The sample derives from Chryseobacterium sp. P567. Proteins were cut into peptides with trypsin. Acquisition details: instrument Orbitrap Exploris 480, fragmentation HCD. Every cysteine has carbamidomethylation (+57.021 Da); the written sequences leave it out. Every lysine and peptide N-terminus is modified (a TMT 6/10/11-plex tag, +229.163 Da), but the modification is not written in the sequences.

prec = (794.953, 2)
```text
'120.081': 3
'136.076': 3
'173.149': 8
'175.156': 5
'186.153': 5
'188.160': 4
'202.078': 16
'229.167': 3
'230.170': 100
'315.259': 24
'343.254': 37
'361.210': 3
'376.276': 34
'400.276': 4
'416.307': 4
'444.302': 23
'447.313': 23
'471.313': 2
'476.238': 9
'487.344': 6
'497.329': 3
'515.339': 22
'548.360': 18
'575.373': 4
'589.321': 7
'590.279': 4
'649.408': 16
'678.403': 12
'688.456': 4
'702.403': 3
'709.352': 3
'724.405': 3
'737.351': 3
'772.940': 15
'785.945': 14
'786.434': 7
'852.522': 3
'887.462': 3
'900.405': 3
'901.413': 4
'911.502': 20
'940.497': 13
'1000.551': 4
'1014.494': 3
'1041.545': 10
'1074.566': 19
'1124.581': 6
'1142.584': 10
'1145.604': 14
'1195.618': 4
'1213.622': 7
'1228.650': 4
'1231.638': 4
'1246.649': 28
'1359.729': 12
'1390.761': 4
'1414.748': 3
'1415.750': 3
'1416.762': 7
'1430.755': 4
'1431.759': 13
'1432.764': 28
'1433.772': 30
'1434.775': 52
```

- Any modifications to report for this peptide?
  No, none to report.

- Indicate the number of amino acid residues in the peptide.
  Length: 10 residues.

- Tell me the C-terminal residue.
  Lysine, written K.

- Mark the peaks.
  y_1 = 376.276, y_2 = 447.313, y_3 = 548.360, y_4 = 649.408, y_6 = 911.502, y_7 = 1074.566, y_8 = 1145.604, y_9 = 1246.649, b_1 = 343.254, b_2 = 444.302, b_3 = 515.339, b_4 = 678.403, b_6 = 940.497, b_7 = 1041.545, b_8 = 1142.584, b_9 = 1213.622, y_9-18 = 1228.650, b_3-18 = 497.329, b_8-18 = 1124.581, b_9-18 = 1195.618, a_1 = 315.259, a_2 = 416.307, a_3 = 487.344, parent-18^2 = 785.945, parent-17^2 = 786.434, imm. F = 120.081, imm. Y = 136.076, tag ion = 230.170

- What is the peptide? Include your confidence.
  LTAYDFTTAK
Certainty: very strong

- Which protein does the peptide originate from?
  3-methyl-2-oxobutanoate hydroxymethyltransferase (panB, A0A1Z3W5L1, Chryseobacterium indologenes), residues 28 to 37.

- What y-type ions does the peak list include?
  y1, y2, y3, y4, y6, y7, y8 and y9.

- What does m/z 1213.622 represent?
  mz=1213.622; ion=b_9; description=the first 9 residues (LTAYDFTTA), charge 1+

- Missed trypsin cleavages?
  None present.